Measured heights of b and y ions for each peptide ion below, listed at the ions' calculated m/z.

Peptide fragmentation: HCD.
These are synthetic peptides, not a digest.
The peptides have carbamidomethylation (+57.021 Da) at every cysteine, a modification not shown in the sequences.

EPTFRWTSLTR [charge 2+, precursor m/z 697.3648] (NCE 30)
• 175.119: 117 "y1"
• 276.167: 13 "y2"
• 389.251: 7 "y3"
• 460.259: 4 "y7²⁺"
• 476.283: 27 "y4"
• 533.793: 16 "y8²⁺"
• 577.330: 43 "y5"
• 584.317: 19 "y9²⁺"
• 631.320: 16 "b5"
• 632.844: 999 "y10²⁺"
• 763.410: 79 "y6"
• 1005.479: 5 "b8"
• 1118.563: 13 "b9"
• 1219.611: 36 "b10"

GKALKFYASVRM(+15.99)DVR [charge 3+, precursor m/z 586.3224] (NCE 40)
• 175.119: 184 "y1"
• 186.124: 168 "b2"
• 195.111: 9 "y3²⁺"
• 257.161: 164 "b3"
• 274.187: 999 "y2"
• 323.208: 4 "b6²⁺"
• 370.245: 36 "b4"
• 389.214: 14 "y3"
• 475.248: 3 "y8²⁺"
• 498.340: 4 "b5"
• 533.308: 2 "b10²⁺"
• 556.779: 10 "y9²⁺"
• 630.314: 23 "y10²⁺"
• 694.361: 15 "y11²⁺"
• 742.390: 4 "b13²⁺"
• 750.903: 10 "y12²⁺"
• 786.422: 13 "y13²⁺"
• 850.469: 16 "y14²⁺"
• 1065.609: 3 "b10"

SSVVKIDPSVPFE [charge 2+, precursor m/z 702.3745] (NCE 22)
• 148.060: 6 "y1"
• 175.071: 2 "b2"
• 274.140: 9 "b3"
• 295.129: 27 "y2"
• 373.208: 14 "b4"
• 392.182: 999 "y3"
• 457.253: 1 "b9²⁺"
• 491.250: 13 "y4"
• 501.303: 5 "b5"
• 506.787: 8 "b10²⁺"
• 555.314: 26 "b11²⁺"
• 578.282: 1 "y5"
• 614.387: 21 "b6"
• 628.848: 8 "b12²⁺"
• 675.335: 32 "y6"
• 729.414: 49 "b7"
• 790.362: 5 "y7"
• 826.467: 5 "b8"
• 903.446: 3 "y8"
• 913.499: 12 "b9"
• 1012.567: 575 "b10"
• 1031.541: 10 "y9"
• 1130.609: 8 "y10"
• 1229.678: 1 "y11"
• 1256.688: 4 "b12"

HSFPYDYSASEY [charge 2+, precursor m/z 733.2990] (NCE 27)
• 182.081: 822 "y1"
• 225.098: 128 "b2"
• 311.124: 149 "y2"
• 372.167: 295 "b3"
• 374.158: 107 "b6²⁺"
• 398.156: 187 "y3"
• 455.690: 161 "b7²⁺"
• 469.193: 61 "y4"
• 499.206: 284 "b8²⁺"
• 556.225: 98 "y5"
• 578.241: 109 "b10²⁺"
• 632.283: 281 "b5"
• 747.310: 999 "b6"
• 910.373: 743 "b7"
• 997.405: 343 "b8"
• 1068.442: 568 "b9"
• 1094.431: 34 "y9"
• 1155.474: 396 "b10"
• 1284.517: 385 "b11"

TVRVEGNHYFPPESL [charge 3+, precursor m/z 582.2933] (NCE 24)
• 110.071: 15 "imm H"
• 132.102: 394 "y1"
• 201.123: 56 "b2"
• 219.134: 703 "y2"
• 445.229: 52 "y4"
• 447.233: 77 "b8²⁺"
• 528.765: 118 "b9²⁺"
• 542.282: 80 "y5"
• 602.299: 787 "b10²⁺"
• 650.825: 207 "b11²⁺"
• 763.873: 999 "b13²⁺"
• 807.389: 369 "b14²⁺"
• 822.412: 35 "y14²⁺"
• 893.459: 35 "b8"
• 1056.522: 72 "b9"
• 1203.591: 358 "b10"

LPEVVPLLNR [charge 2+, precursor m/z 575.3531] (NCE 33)
• 175.119: 26 "y1"
• 211.144: 98 "b2"
• 289.162: 12 "y2"
• 306.695: 39 "y5²⁺"
• 340.187: 141 "b3"
• 356.229: 7 "y6²⁺"
• 402.246: 17 "y3"
• 439.255: 127 "b4"
• 515.330: 21 "y4"
• 518.811: 225 "y9²⁺"
• 538.324: 44 "b5"
• 612.383: 999 "y5"
• 635.376: 2 "b6"
• 711.451: 275 "y6"
• 748.460: 3 "b7"
• 810.520: 228 "y7"
• 939.562: 208 "y8"
• 1036.615: 45 "y9"

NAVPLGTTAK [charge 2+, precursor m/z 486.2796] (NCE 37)
• 147.113: 105 "y1"
• 186.087: 822 "b2"
• 218.150: 92 "y2"
• 285.156: 529 "b3"
• 319.198: 170 "y3"
• 344.205: 176 "y7²⁺"
• 382.208: 11 "b4"
• 420.245: 82 "y4"
• 477.267: 308 "y5"
• 495.293: 18 "b5"
• 590.351: 172 "y6"
• 687.404: 999 "y7"
• 786.472: 85 "y8"

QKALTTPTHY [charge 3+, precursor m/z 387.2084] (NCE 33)
• 110.071: 897 "imm H"
• 182.081: 183 "y1"
• 257.161: 32 "b2"
• 259.124: 287 "y4²⁺"
• 309.648: 10 "y5²⁺"
• 319.140: 999 "y2"
• 322.192: 12 "b6²⁺"
• 328.198: 72 "b3"
• 420.188: 341 "y3"
• 441.282: 20 "b4"
• 517.241: 599 "y4"
• 542.330: 34 "b5"
• 618.288: 81 "y5"
• 719.336: 25 "y6"